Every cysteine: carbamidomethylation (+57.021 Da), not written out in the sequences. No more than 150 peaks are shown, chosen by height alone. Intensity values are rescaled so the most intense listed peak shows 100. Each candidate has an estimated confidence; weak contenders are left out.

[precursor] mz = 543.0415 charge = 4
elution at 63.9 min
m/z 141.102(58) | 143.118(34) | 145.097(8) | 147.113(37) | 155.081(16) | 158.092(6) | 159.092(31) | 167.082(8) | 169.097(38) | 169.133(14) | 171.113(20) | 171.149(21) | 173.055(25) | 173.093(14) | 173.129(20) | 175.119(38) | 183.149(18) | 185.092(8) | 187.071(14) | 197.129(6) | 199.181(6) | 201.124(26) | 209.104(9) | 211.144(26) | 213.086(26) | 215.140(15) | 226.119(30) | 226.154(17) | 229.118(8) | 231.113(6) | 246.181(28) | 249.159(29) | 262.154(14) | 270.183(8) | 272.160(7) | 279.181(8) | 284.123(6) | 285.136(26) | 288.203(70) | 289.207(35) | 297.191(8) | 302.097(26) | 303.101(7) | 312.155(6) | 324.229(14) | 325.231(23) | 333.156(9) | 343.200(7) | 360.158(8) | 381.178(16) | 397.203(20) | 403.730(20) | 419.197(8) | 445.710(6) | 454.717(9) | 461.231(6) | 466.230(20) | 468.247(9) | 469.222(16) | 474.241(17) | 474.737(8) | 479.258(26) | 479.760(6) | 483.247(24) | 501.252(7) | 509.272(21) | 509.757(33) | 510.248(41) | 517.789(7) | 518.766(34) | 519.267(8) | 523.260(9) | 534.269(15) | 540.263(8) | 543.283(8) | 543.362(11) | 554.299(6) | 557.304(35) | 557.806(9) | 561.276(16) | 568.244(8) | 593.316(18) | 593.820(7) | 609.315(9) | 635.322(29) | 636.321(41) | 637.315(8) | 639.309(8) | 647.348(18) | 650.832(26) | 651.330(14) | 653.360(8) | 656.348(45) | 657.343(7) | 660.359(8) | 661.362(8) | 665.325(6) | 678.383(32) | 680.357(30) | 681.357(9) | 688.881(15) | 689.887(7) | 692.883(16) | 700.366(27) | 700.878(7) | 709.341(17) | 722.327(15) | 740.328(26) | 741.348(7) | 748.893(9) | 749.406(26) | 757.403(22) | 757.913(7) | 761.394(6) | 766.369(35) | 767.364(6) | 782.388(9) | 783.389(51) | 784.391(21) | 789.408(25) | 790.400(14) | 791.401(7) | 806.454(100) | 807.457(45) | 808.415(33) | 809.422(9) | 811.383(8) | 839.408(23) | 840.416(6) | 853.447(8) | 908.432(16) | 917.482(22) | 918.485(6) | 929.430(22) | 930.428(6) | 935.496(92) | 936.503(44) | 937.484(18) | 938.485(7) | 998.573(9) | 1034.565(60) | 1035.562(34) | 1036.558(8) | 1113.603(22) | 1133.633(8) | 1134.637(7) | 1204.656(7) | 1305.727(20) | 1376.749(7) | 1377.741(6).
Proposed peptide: KPAPDFHATAVVEGAFREVK
Match confidence: 99%
Mods: none | Formula: C99H153N27O28 | Theoretical neutral mass: 2168.1378 Da | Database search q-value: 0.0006 | Order taken from the database: K1-P2, P4-D5, F16-E18
Peak labels:
* 806.45 = y7
* 935.50 = y8
* 1034.57 = y9
* 807.46 = y7 isotope
* 656.35 = b6
* 936.50 = y8 isotope
* 510.25 = b10-NH3++
* 147.11 = y1
* 518.77 = b10++
* 1035.56 = y9 isotope
* 509.76 = b10-H2O++
* 678.38 = y5
* 680.36 = y13-NH3++
* 246.18 = y2
* 483.25 = b9++
* 917.48 = y8-H2O
* 757.40 = y14++
* 509.27 = b5
* 397.20 = b7++
* 403.73 = y7++
* 1305.73 = y12
* 474.24 = b14+++
* 226.15 = b2
* 381.18 = PAPD internal
* 688.88 = y13++
* 748.89 = y14-NH3++
* 609.32 = b12-NH3++
* 468.25 = y8++
* 1036.56 = y9 2nd isotope
* 1133.63 = y10
* 639.31 = b6-NH3
* 653.36 = y12++
* 360.16 = PDF internal
* 297.19 = b3
* 270.18 = AVV internal
* 279.18 = b3-H2O
* 519.27 = b10++ isotope
* 1134.64 = y10 isotope
* 1376.75 = y13
* 1204.66 = y11
* 343.20 = ATAV internal
* 517.79 = y9++
* 272.16 = TAV internal
* 918.49 = y8-H2O isotope
* 284.12 = APD internal
* 1377.74 = y13 isotope
* 554.30 = y15+++

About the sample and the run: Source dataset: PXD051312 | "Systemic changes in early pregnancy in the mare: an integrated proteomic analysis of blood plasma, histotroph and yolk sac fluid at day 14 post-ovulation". Sample organism: Equus caballus. Digestion was done with trypsin. For these spectra the fragmentation method was HCD.